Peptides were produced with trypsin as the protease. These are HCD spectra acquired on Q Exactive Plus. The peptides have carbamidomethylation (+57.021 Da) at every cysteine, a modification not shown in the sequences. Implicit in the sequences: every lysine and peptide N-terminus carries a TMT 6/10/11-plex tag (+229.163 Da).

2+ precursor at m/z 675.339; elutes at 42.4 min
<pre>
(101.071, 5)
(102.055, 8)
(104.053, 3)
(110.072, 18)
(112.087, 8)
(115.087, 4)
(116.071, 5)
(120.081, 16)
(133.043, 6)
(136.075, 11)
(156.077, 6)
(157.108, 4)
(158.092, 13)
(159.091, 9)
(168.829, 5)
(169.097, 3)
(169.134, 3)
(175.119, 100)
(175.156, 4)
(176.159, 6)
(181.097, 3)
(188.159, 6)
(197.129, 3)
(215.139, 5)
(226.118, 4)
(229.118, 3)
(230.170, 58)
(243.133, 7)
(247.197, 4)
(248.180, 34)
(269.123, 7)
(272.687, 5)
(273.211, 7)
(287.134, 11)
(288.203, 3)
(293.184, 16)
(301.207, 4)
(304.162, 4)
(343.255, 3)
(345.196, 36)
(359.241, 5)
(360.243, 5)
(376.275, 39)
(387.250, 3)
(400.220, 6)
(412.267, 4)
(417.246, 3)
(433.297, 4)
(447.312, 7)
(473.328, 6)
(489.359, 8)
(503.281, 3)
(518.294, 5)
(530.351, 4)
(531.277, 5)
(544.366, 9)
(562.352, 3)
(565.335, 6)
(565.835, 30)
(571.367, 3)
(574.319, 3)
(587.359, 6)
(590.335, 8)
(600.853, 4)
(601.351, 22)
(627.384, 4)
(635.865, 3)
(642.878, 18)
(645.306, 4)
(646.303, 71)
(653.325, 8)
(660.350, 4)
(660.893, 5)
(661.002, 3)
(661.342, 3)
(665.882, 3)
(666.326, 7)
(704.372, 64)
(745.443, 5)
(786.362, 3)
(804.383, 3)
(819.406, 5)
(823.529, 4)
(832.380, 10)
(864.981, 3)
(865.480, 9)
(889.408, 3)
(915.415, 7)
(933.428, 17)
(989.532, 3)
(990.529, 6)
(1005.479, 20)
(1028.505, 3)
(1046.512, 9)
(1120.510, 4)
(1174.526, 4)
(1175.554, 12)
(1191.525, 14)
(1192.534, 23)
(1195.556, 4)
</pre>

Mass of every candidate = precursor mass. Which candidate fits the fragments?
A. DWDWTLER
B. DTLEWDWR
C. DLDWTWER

A, DWDWTLER.

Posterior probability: 0.99
Identified fragments: y1 = 175.119, y2 = 304.162, y3 = 417.246, y4 = 518.294, y5 = 704.372, y6 = 819.406, y7 = 1005.479, b1 = 345.196, b2 = 531.277, b3 = 646.303, b4 = 832.380, b5 = 933.428, b6 = 1046.512, b7 = 1175.554, y1-H2O = 157.108, y1-NH3 = 158.092, y2-NH3 = 287.134, y3-NH3 = 400.220, b5-H2O = 915.415, b6-H2O = 1028.505, a2 = 503.281, a4 = 804.383, precursor-H2O 2+ = 666.326, internal TL-H2O = 197.129, internal TL = 215.139, internal LE = 243.133, imm. E = 102.055, imm. R-NH3 = 112.087, imm. W = 159.091, intact tag = 230.170